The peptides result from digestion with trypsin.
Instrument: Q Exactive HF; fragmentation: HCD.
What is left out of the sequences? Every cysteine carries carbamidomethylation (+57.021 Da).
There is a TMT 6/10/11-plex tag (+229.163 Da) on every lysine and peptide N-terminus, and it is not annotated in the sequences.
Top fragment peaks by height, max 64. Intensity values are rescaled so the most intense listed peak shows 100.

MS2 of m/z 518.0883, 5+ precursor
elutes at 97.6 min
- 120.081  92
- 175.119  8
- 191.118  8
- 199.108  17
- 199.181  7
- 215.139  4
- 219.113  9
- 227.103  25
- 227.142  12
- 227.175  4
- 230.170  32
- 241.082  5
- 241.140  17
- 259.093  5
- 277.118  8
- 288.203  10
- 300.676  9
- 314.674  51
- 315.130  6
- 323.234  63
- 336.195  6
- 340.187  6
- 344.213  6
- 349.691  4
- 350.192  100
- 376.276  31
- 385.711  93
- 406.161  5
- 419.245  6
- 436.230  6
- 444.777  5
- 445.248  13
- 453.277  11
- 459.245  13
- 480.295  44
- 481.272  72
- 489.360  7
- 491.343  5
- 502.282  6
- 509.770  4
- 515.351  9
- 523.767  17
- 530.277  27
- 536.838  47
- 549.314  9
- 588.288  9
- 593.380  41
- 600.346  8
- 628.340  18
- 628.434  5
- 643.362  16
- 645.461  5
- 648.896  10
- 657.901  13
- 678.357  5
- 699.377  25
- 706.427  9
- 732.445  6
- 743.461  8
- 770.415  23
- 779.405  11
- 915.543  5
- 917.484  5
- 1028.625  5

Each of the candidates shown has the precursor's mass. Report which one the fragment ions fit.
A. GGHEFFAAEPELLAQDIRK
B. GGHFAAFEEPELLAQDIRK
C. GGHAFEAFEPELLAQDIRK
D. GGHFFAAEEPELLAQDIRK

B.

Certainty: 99%
Labelled peaks:
  120.08 imm. F
  191.12 internal-FA-CO
  199.11 internal-EP-CO
  199.18 internal-LL-CO
  219.11 internal-FA
  227.10 internal-EP
  227.18 internal-LL
  230.17 cleaved tag
  241.08 internal-EE-H2O
  241.14 b3++
  259.09 internal-EE
  277.12 internal-FE
  314.67 b4++
  315.13 internal-AQD
  323.23 y3++
  340.19 internal-PEL
  344.21 b2
  350.19 b5++
  376.28 y1
  385.71 b6++
  406.16 internal-FEE
  444.78 y5++
  453.28 a3
  459.25 b7++
  480.30 y6++
  481.27 b3
  515.35 y2-NH3
  523.77 b8++
  536.84 y7++
  588.29 b9++
  593.38 y8++
  600.35 a4
  628.34 b4
  628.43 y3-NH3
  645.46 y3
  648.90 y9-H2O++
  657.90 y9++
  699.38 b5
  706.43 y10++
  743.46 y4-NH3
  770.42 b6
  917.48 b7